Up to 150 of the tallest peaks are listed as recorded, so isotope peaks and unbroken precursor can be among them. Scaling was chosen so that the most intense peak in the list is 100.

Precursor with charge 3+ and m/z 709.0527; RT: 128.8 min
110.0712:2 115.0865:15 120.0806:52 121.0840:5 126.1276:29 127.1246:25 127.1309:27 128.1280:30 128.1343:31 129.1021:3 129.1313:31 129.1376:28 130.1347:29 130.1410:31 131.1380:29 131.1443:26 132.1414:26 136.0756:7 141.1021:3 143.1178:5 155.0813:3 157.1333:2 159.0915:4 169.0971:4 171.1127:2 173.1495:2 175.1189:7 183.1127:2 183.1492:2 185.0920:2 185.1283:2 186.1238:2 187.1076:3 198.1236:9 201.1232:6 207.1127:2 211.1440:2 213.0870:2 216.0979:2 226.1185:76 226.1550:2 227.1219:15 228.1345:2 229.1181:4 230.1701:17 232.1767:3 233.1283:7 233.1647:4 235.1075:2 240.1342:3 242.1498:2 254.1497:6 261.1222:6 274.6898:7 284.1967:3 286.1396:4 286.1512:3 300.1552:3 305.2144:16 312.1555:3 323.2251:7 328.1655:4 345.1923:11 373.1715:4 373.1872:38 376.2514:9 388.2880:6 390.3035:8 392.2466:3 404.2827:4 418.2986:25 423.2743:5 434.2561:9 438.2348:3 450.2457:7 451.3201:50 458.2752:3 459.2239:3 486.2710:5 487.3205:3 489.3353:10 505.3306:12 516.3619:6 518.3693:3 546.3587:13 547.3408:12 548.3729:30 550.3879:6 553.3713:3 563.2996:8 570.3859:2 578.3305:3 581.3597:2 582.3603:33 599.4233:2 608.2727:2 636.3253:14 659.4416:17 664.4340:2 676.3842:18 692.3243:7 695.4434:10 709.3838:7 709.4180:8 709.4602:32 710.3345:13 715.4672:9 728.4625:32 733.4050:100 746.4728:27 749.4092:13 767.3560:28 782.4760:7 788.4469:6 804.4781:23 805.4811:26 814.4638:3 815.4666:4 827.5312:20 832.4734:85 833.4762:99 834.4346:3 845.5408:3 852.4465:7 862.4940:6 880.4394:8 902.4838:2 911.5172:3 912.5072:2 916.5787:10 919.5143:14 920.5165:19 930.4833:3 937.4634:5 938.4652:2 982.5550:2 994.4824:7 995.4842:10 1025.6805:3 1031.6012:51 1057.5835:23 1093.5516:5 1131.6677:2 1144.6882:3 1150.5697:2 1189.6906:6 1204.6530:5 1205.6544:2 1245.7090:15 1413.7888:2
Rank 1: (+304.21)-EEM(+15.99)GIGGVLGLLWFQR, 0.99
Modifications: a TMTpro tag on the N-terminus and oxidation on M3 | Calculated mass: 2124.1362 Da | Error: +0.0 ppm | Share of listed intensity explained: 32% | Bonds covered: 13 of 15 | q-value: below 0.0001 | Protein match: ATP-citrate synthase (Acly, Q91V92) | Observed mass: 2124.136 Da | Order not shown by the fragments: M3-G4, F14-Q15
Ion assignments:
mz,ion
120.08,Imm-F
121.08,Imm-F isotope
126.13,tag reporter
127.12,tag reporter
127.13,tag reporter
128.13,tag reporter
128.13,tag reporter
129.13,tag reporter
129.14,tag reporter
130.13,tag reporter
130.14,tag reporter
131.14,tag reporter
131.14,tag reporter
132.14,tag reporter
159.09,Imm-W
175.12,y1
286.15,y2-NH3
305.21,cleaved tag
434.26,b1
450.25,y3
563.30,b2
636.33,y4
692.32,b3-H2O
749.41,y5
767.36,b4
852.45,a5
862.49,y6
880.44,b5
902.48,y7-NH3
919.51,y7
930.48,b7-CH4SO
937.46,b6
938.47,b6 isotope
994.48,b7
1093.55,b8
1131.67,y9
1245.71,y11

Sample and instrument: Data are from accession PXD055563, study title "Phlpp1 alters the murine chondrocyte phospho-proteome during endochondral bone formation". The sample was taken from Mus musculus. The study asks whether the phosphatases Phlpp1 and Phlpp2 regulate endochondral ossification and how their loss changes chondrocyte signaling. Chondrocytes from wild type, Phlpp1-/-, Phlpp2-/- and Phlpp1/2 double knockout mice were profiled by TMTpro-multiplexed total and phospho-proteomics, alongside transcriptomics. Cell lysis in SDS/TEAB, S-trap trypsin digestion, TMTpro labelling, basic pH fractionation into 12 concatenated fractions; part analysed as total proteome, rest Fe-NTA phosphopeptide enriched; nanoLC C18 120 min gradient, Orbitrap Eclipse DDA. Conditions of this sample: material: chondrocytes; extract: total protein (unenriched); fraction: 06. The protease used was trypsin.